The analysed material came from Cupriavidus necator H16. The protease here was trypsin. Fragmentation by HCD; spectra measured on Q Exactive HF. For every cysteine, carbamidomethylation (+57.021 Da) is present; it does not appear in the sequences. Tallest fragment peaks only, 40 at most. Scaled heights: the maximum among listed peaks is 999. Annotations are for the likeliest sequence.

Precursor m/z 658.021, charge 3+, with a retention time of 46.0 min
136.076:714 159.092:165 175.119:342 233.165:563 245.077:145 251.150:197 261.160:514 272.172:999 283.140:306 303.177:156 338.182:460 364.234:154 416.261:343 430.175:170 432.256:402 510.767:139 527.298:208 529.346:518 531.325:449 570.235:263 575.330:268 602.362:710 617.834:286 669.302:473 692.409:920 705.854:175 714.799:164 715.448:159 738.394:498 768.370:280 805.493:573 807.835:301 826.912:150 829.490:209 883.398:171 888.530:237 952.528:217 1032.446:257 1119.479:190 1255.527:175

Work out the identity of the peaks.
692.409 is y5+ | 136.076 is imm(Y) | 805.493 is y6+ | 529.346 is y4+ | 738.394 is b6+ | 416.261 is y3+ | 175.119 is y1+ | 283.140 is int. PGQ | 617.834 is y10++ | 575.330 is b5+ | 888.530 is y7-CH4SO+ | 952.528 is y7+ | 527.298 is int. HLIY | 430.175 is int. PGQM(+15.99) | 303.177 is y2+ | 364.234 is int. HLI | 510.767 is b9++

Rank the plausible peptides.
NPHLIYPGQM(+15.99)LYLIQR, firm, 99%
Probably mixed in: HSMDVVVDEENLAVSIGR, charge 3, m/z 657.33; its peaks: 432.256 is y4+ | 531.325 is y5+ | 570.235 is b5+ | 602.362 is y6+ | 669.302 is b6+ | 715.448 is y7+ | 768.370 is b7+ | 829.490 is y8+ | 883.398 is b8+ | 1255.527 is b11+